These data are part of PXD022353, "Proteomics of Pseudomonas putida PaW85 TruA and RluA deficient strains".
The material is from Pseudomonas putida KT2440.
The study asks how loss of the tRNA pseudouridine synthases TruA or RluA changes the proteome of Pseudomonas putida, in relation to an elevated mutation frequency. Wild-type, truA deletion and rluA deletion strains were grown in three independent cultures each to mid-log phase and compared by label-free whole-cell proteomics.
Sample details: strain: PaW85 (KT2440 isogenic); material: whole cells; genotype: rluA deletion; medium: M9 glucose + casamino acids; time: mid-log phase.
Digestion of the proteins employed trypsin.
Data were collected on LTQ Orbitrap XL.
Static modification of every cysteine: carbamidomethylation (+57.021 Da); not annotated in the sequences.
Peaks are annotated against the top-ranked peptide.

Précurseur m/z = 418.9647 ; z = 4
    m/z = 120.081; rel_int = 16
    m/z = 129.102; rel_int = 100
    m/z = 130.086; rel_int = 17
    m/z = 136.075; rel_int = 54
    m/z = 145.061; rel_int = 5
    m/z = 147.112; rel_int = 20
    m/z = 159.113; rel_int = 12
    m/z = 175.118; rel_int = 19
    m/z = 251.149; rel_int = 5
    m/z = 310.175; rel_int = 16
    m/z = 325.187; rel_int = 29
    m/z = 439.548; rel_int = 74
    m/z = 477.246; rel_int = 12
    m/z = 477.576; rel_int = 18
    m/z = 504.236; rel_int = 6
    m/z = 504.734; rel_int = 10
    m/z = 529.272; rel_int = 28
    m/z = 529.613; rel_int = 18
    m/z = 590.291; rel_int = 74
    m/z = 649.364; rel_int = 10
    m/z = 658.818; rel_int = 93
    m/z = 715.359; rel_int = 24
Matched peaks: 147.11 y1 +K, 310.18 y2 +Y, 590.29 y10++, 658.82 y11++ +H, 439.55 y11+++, 715.36 y12++ +I, 477.25 y12+++, 529.27 y14+++ +GV, 145.06 b2 +SG, 129.10 y1-H2O, 130.09 y1-NH3, 251.15 internal-IH, 136.08 immonium Y, 477.58 y12+++ 13C
Candidates, best first:
1. SGVIHAGRDDLNQYK 99%
Elemental formula: C71H113N23O24
Monoisotopic mass: 1671.8329 Da
Precursor mass error: -1.9 ppm
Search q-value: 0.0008
Source protein: NADP-dependent malic enzyme (maeB, Q88CU5)
Position in protein: 221-235